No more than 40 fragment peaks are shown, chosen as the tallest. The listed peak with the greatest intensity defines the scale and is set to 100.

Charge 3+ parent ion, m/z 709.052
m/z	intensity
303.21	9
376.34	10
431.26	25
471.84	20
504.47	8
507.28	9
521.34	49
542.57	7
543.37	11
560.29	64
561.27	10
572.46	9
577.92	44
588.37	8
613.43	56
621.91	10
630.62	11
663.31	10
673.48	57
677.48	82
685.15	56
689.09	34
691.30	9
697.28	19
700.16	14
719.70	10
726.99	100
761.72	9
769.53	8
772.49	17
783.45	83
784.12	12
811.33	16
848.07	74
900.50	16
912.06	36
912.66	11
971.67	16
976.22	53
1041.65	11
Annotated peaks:
303.21,y2
431.26,y3
471.84,b6++
521.34,b7++
560.29,y4
561.27,y4 iso1
577.92,b8++
613.43,b9++
673.48,y5
677.48,b10++
726.99,b11++
772.49,y6
783.45,b12++
848.07,b13++
900.50,y7
912.06,b14++
971.67,y8
976.22,b15++
1041.65,b7
What it could be:
1) [TMT6plex]-HSC[Carbamidomethyl]SLQVLAQVLEQQR (99%)
Modified residues: a TMT 6/10/11-plex tag on the N-terminus and carbamidomethylation on C3
Molecular formula: C87[13C]4H154N27[15N]O28S
Calculated mass: 2124.1313 Da
Intensity explained: 74%
Cleavages seen: 10 of 15
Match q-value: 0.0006
Order taken from the database: H1-Q6

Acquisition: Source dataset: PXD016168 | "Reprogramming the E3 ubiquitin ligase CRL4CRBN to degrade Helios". The sample was sourced from Homo sapiens. Recorded for this sample: run type: fraction series; strain: Jurkat; material: cells; health: T-cell acute lymphoblastic leukemia cell line; time: 4 hours; tmt channels: vehicle (DMSO) x3, ALV1 1 µM, ALV2 1 µM; fraction: 22. The protease here was trypsin. Mass spectrometer Orbitrap Fusion Lumos, fragmentation CID. Fragment tolerance: 0.5 m/z.